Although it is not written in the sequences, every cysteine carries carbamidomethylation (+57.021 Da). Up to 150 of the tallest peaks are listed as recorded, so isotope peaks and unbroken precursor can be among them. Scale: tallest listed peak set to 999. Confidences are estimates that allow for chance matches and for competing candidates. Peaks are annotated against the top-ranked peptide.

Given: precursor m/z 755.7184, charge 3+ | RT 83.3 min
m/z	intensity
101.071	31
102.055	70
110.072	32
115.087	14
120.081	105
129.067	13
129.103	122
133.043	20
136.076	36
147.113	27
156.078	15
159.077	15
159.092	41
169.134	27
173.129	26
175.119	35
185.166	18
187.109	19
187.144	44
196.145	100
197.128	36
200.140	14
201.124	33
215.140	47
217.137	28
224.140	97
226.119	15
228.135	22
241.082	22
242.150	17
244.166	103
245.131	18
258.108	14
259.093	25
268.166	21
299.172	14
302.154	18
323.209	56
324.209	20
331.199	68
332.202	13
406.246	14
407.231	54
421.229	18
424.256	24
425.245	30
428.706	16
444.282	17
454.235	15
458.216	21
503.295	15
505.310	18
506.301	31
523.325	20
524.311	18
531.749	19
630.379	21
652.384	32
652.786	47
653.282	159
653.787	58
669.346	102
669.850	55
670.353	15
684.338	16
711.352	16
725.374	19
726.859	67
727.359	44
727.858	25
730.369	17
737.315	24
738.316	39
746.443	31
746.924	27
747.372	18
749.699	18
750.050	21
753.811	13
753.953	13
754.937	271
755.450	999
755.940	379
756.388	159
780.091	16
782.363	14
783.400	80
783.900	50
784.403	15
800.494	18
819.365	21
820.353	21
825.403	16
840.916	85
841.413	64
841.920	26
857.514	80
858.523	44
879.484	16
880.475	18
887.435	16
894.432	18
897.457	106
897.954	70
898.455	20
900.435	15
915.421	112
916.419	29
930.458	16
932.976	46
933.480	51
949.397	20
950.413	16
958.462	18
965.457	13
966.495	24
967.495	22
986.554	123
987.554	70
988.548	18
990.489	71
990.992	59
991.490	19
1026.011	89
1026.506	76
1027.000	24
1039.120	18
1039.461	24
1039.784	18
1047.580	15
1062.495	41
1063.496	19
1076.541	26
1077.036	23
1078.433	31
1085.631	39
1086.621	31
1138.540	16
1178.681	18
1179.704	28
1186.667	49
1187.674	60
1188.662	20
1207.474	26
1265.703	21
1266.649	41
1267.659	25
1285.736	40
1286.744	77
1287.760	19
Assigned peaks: imm E (102.055) | imm Y (136.076) | y1 (175.119) | a2 (187.144) | b2-H2O (197.128) | b2 (215.140) | int(ADA) (258.108) | b3-H2O (268.166) | b5-H2O (454.235) | y12^2 (669.346) | y12^2 M+1 (669.850) | y12^2 M+2 (670.353) | y19^3 (684.338) | y13^2 (726.859) | y13^2 M+1 (727.359) | y13^2 M+2 (727.858) | p-NH3^3 (750.050) | y14^2 (783.400) | y14^2 M+1 (783.900) | y14^2 M+2 (784.403) | y15^2 (840.916) | y15^2 M+1 (841.413) | y15^2 M+2 (841.920) | y16^2 (897.457) | y16^2 M+1 (897.954) | y16^2 M+2 (898.455) | y17^2 (932.976) | y17^2 M+1 (933.480) | y18^2 (990.489) | y18^2 M+1 (990.992) | y18^2 M+2 (991.490) | y19^2 (1026.011) | y19^2 M+1 (1026.506) | y19^2 M+2 (1027.000) | y20^2 (1076.541) | y20^2 M+1 (1077.036)
Plausible peptides: {"ITADALDLDGYTVDEALASRR": "99%"}
Mods: none | Precursor error: +2.2 ppm | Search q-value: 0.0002 | Residues whose order the peaks leave open: G10-R20

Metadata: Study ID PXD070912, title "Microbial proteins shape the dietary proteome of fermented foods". Conditions of this sample: material: tempeh; extract: SDS lysate, S-Trap tryptic peptides. Digested with trypsin. Instrument used: Orbitrap Exploris 480. Fragmentation used: HCD.